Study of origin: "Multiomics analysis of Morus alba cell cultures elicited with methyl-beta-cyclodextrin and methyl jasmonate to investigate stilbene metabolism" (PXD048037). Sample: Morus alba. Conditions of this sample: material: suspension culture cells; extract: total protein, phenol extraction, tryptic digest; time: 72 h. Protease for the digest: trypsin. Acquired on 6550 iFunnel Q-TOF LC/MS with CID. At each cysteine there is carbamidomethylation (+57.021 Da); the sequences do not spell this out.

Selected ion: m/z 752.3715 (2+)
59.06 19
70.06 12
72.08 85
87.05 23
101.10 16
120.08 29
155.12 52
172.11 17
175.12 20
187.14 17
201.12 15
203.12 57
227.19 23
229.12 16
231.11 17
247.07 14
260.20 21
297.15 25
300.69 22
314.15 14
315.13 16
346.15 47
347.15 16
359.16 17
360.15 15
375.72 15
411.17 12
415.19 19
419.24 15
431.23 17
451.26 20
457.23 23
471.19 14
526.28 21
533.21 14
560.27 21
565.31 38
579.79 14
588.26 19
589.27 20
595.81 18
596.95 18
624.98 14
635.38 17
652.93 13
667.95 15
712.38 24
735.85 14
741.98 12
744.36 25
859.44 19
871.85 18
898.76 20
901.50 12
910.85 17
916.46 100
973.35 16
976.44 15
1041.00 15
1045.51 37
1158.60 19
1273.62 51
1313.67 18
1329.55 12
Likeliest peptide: VMDLEGFFNYIR 0.99
Mods: none; Theoretical neutral mass: 1502.7228 Da; Precursor mass error: +3.8 ppm; Bonds covered: 9 of 11; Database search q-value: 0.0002; Neutral mass: 1502.728 Da
Matched peaks: imm V at 72.08 | imm F at 120.08 | y1 at 175.12 | a2 at 203.12 | internal DL at 229.12 | b2 at 231.11 | b3 at 346.15 | y3 at 451.26 | a5 at 560.27 | y4 at 565.31 | b5 at 588.26 | y5 at 712.38 | y6 at 859.44 | y7 at 916.46 | y8 at 1045.51 | y9 at 1158.60 | y10 at 1273.62